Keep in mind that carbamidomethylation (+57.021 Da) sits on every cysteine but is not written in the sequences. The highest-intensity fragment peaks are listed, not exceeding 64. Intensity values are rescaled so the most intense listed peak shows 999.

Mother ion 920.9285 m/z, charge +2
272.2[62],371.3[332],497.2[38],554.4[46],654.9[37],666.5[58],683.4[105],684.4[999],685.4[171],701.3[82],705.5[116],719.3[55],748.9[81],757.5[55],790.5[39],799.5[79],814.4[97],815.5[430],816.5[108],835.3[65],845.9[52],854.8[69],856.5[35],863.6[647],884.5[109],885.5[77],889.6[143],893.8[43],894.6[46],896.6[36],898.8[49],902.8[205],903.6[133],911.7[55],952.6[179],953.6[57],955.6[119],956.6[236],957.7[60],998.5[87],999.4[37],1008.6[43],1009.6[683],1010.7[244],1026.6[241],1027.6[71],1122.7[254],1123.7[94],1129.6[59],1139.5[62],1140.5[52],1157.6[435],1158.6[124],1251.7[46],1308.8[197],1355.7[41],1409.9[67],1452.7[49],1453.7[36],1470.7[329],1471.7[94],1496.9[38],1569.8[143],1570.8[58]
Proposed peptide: DGATSTGEIGHMPTDVPR [0.99]
Modifications: none; Formula: C75H121N23O29S; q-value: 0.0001; Protein: Methyltransferase (Tb11.02.2710, Q385R2); Organism: Trypanosoma brucei; Stretches of unproven order: G2-A3, P13-T14, P17-R18
Annotated peaks: [(272.2, "y2"), (371.3, "y3"), (684.4, "y6"), (815.5, "y7"), (952.6, "y8"), (1009.6, "y9"), (1122.7, "y10"), (1251.7, "y11"), (1308.8, "y12"), (654.9, "y12²⁺"), (1409.9, "y13"), (705.5, "y13²⁺"), (1496.9, "y14"), (748.9, "y14²⁺"), (799.5, "y15²⁺"), (863.6, "y17²⁺"), (719.3, "b8"), (889.6, "b10"), (1026.6, "b11"), (1157.6, "b12"), (1355.7, "b14"), (1470.7, "b15"), (1569.8, "b16"), (666.5, "y6-H2O"), (790.5, "y15-H2O²⁺"), (701.3, "b8-H2O"), (814.4, "b9-H2O"), (1008.6, "b11-H2O"), (1139.5, "b12-H2O"), (1452.7, "b15-H2O"), (998.5, "a11"), (1129.6, "a12"), (685.4, "y6 13C"), (816.5, "y7 13C"), (953.6, "y8 13C"), (1010.7, "y9 13C"), (1027.6, "b11 13C"), (1123.7, "y10 13C"), (1140.5, "b12-H2O 13C"), (1158.6, "b12 13C"), (1471.7, "b15 13C"), (1570.8, "b16 13C")]

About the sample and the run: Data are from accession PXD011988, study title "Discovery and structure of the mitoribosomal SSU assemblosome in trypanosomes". Species sampled: Trypanosoma brucei brucei TREU927. Experimental condition: strain: TREU927; material: affinity-purified mitoribosomal small subunit assembly intermediate. The enzyme used for digestion was trypsin. Mass spectrometer used: LTQ Orbitrap Elite. The fragment scans are low resolution (about ±0.5 m/z).